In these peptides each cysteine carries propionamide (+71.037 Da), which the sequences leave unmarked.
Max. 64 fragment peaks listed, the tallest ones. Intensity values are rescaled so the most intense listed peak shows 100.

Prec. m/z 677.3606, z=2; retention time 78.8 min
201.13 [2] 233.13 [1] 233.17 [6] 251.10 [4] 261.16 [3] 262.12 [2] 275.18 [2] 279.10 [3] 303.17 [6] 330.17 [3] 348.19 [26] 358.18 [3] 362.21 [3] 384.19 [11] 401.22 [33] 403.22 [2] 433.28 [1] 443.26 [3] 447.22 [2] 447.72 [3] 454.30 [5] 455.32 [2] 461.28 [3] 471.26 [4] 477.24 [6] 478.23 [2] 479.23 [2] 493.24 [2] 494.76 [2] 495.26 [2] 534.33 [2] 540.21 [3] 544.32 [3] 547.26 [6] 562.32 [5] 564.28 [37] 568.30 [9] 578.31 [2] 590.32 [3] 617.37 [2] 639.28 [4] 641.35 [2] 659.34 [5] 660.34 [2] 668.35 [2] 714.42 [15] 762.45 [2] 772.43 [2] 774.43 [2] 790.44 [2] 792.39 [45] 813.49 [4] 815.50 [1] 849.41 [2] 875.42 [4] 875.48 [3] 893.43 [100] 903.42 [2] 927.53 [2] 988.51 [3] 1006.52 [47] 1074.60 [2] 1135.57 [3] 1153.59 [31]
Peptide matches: {"SLFLTDLYPER": "99%"}
Calculated monoisotopic mass: 1352.6976 Da | Precursor mass error: +6.7 ppm | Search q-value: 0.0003 | Protein: Septin-2 (SEPTIN2, Q15019) | Protein positions: 56-66 | Species: Homo sapiens | Neutral mass: 1352.707 Da | Cleavage: one end was not made by the enzyme | Order not fixed by the main ion series: S1-L2, D6-L7, P9-R11
Peak annotations: {"401.22": "y3", "564.28": "y4", "792.39": "y6", "893.43": "y7", "447.22": "y7 2+", "1006.52": "y8", "1153.59": "y9", "348.19": "b3", "461.28": "b4", "562.32": "b5", "790.44": "b7", "384.19": "y3-NH3", "547.26": "y4-NH3", "660.34": "y5-NH3", "875.42": "y7-H2O", "988.51": "y8-H2O", "494.76": "y8-H2O 2+", "1135.57": "y9-H2O", "568.30": "y9-H2O 2+", "443.26": "b4-H2O", "544.32": "b5-H2O", "659.34": "b6-H2O", "772.43": "b7-H2O", "433.28": "a4", "534.33": "a5", "668.35": "precursor-H2O 2+", "233.17": "LF-CO internal", "261.16": "LF internal", "330.17": "LTD internal", "362.21": "FLT internal", "477.24": "FLTD internal"}

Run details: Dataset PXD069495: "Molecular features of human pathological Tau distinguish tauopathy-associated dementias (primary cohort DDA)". The sample was obtained from Homo sapiens. Experimental condition: material: cerebral cortex; clinical group: chronic traumatic encephalopathy; extract: sarkosyl-insoluble fraction. The peptides come from proteins digested with trypsin. Instrument | timsTOF Pro.